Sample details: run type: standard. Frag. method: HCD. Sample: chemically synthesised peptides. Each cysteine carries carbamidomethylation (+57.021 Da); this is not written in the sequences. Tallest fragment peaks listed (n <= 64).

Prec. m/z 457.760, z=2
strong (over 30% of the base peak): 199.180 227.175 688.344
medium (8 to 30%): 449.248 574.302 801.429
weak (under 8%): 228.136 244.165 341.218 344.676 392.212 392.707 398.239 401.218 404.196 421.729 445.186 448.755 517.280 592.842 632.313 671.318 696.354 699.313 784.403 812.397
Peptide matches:
#1 LLNGLCPK [99%]
Share of listed intensity explained: 96%
Bond coverage: 6 of 7
Neutral mass: 913.505 Da
Labelled peaks:
688.344 y6
199.180 a2
227.175 b2
574.302 y5
801.429 y7
449.248 p-NH3^2
401.218 y7^2
341.218 b3
404.196 y3
671.318 y6-NH3
244.165 y2
344.676 y6^2
448.755 p-H2O^2
517.280 y4
784.403 y7-NH3
445.186 internal-NGLC
392.707 y7-NH3^2
398.239 b4